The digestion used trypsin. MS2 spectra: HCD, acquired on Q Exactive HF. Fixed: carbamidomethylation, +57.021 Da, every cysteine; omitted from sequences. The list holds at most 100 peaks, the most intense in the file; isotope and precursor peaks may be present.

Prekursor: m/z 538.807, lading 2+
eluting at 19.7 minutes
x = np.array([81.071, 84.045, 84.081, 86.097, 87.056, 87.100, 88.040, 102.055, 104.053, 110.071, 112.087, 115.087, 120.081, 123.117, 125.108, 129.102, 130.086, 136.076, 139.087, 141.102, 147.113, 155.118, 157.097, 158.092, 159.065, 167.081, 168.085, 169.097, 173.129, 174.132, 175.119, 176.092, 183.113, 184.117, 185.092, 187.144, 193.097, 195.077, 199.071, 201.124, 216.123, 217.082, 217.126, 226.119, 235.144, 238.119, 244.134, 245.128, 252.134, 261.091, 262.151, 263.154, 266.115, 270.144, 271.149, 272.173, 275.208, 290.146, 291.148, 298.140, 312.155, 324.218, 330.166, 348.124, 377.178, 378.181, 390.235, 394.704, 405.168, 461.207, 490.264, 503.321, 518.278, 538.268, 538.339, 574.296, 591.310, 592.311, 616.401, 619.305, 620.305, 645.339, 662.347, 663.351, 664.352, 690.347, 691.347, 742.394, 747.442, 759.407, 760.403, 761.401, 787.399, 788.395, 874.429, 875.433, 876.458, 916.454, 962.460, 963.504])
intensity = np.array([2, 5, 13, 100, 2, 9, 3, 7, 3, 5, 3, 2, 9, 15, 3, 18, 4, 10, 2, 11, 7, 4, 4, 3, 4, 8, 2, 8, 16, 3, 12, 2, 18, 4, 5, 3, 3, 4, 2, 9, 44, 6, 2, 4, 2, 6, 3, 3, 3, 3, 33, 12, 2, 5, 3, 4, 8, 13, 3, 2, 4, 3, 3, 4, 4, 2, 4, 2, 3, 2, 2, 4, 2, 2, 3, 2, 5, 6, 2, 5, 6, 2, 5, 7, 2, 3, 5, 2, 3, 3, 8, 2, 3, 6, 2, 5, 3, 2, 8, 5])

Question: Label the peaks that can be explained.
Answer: 84.045 immonium E-H2O, 84.081 immonium K-NH3, 86.097 immonium L/I, 87.100 immonium L/I isotope, 88.040 immonium D, 102.055 immonium E, 104.053 immonium M, 129.102 y1-H2O, 130.086 y1-NH3, 147.113 y1, 173.129 a2, 174.132 a2 isotope, 183.113 b2-H2O, 184.117 b2-H2O isotope, 201.124 b2, 275.208 y2, 312.155 b3-H2O, 330.166 b3, 348.124 int. SEM, 390.235 y3, 461.207 b4, 503.321 y4, 574.296 b5, 616.401 y5, 747.442 y6

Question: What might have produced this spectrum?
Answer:
1) LSEMILDKK (99%)

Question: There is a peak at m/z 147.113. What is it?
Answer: m/z 147.113: y1, the last residue (K), charge 1+.

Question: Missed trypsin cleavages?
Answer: The count is 1, after K8.

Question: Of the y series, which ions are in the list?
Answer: y1, y2, y3, y4, y5 and y6.